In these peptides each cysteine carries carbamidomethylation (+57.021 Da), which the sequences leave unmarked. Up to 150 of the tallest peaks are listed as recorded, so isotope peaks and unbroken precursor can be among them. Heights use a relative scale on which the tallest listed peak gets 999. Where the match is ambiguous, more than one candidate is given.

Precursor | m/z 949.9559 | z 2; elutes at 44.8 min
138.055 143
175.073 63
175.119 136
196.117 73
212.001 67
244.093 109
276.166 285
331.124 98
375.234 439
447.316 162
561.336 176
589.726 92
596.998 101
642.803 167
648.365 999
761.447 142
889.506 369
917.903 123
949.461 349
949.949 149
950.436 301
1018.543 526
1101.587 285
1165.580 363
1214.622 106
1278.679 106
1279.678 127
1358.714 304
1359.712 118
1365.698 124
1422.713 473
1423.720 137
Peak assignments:
175.12,y1 +R
276.17,y2 +T
375.23,y3 +V
561.34,y5 +SV
648.37,y6 +S
761.45,y7 +I
889.51,y8 +Q
1018.54,y9 +E
1165.58,y10 +M(ox)
1278.68,y11 +L
1365.70,y12 +S
1422.71,y13 +G
175.07,b2 +SS
1101.59,y10-CH4SO
1358.71,y13-CH4SO
244.09,b3-H2O
331.12,b4-H2O
949.95,prec^2+
1279.68,y11 isotope
1359.71,y13-CH4SO isotope
1423.72,y13 isotope
Hits:
#1 SSSSQGSLM(ox)EQISSVVTR - secure, 99%
Modifications: oxidation on M9; Formula: C75H131N23O32S; Theoretical neutral mass: 1897.9051 Da; Precursor mass error: -4.1 ppm; Share of listed intensity explained: 77%; Protein match: Metabotropic glutamate receptor 5 (Grm5, Q3UVX5); Taxon: Mus musculus; Observed mass: 1897.897 Da; Order not shown by the fragments: S3-Q5, S14-V15

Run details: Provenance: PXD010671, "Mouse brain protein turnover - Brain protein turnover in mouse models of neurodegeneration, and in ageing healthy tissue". Taxon: Mus musculus. Sample details: medium: heavy lysine (13C6-lysine) diet. Digestion of the proteins employed trypsin. The instrument in this experiment was Q Exactive; ions were fragmented by HCD.